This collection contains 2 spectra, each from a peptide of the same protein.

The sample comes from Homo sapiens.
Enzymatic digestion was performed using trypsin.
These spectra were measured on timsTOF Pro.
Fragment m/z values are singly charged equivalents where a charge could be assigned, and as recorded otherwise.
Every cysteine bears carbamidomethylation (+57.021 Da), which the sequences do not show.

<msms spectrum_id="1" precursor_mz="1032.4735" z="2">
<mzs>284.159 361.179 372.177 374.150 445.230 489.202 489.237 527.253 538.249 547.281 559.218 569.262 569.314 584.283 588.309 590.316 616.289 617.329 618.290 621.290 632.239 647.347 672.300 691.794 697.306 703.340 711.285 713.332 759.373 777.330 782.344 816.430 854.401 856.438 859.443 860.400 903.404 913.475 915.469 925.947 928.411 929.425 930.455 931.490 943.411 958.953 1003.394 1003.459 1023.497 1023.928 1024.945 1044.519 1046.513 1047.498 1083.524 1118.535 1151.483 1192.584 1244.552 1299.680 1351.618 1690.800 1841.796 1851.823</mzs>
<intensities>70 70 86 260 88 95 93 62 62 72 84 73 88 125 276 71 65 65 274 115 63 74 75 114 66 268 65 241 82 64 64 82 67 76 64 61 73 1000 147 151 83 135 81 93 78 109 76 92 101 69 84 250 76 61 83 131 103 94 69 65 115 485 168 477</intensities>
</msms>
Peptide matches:
1. VNCPIECFMPLDVQADR (99%)
Fragment matches: y3 = 361.179, b3 = 374.150, y4 = 489.237, b5 = 584.283, y5 = 588.309, y6 = 703.340, b6 = 713.332, y7 = 816.430, y8 = 913.475, b8-NH3 = 1003.394, y9 = 1044.519, b9 = 1151.483, y11 = 1351.618, y14 = 1690.800

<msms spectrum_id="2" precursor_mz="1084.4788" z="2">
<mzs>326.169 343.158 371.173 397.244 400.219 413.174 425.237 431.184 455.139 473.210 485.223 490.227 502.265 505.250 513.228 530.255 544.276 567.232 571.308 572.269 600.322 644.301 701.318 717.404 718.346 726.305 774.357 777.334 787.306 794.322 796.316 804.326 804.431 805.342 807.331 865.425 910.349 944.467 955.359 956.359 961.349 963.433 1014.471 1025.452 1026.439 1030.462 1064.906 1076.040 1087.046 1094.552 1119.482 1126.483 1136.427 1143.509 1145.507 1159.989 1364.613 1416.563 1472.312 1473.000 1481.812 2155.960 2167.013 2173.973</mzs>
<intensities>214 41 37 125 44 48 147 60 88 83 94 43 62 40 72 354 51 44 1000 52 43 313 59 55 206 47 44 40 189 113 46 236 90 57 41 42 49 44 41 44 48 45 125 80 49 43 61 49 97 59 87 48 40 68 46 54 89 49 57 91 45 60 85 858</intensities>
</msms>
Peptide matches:
1. TNTNVNCPIECFM(ox)PLDVQ (99%)
Fragment matches: internal PLD = 326.169, y3-H2O = 343.158, internal CPI = 371.173, b4-H2O = 413.174, internal PLDV = 425.237, b4 = 431.184, internal CFM(ox) = 455.139, a5 = 502.265, internal FM(ox)PL = 505.250, b5-NH3 = 513.228, b5 = 530.255, y5 = 571.308, b6 = 644.301, y6-NH3 = 701.318, y6 = 718.346, b7-NH3 = 787.306, internal PIECFM(ox) = 794.322, b7 = 804.326, y7 = 865.425, b9 = 1014.471, y8 = 1025.452, b10-NH3 = 1126.483, b10 = 1143.509, y11 = 1364.613

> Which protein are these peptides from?
Fibronectin (FN1, P02751).